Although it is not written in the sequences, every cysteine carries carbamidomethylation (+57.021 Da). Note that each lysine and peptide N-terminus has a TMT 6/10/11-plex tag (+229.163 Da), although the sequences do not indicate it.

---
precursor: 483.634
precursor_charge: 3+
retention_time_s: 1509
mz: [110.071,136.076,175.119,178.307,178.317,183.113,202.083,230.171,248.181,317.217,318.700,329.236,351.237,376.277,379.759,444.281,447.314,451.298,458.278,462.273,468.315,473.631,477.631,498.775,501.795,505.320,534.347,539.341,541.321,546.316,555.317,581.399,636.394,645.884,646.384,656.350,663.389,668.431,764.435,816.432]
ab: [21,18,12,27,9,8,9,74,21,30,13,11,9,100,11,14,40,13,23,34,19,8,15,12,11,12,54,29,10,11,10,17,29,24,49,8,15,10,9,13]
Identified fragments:
* 230.17 = tag ion
* 376.28 = y1
* 447.31 = y2
* 458.28 = b6(2+)
* 468.32 = b2-NH3
* 477.63 = precursor-H2O(3+)
* 501.80 = b7(2+)
* 534.35 = y3
* 581.40 = b3-NH3
* 663.39 = y4
* 668.43 = b4-NH3
* 764.44 = y5
Hits:
* RVLSTESAK: 0.98
Mods: only the fixed ones | Monoisotopic mass: 1447.8764 Da | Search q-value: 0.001 | Measured neutral mass: 1447.880 Da | Order not shown by the fragments: R1-S4

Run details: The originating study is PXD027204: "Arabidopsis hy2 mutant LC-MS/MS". Sample source (organism): Arabidopsis thaliana. The sample: strain: Col-4; material: seedlings; genotype: wild type; medium: half-strength Murashige and Skoog, 1% sucrose, agar; fraction: 5. For digestion, trypsin was used. Fragment spectra were generated by HCD and measured on Orbitrap Fusion Lumos.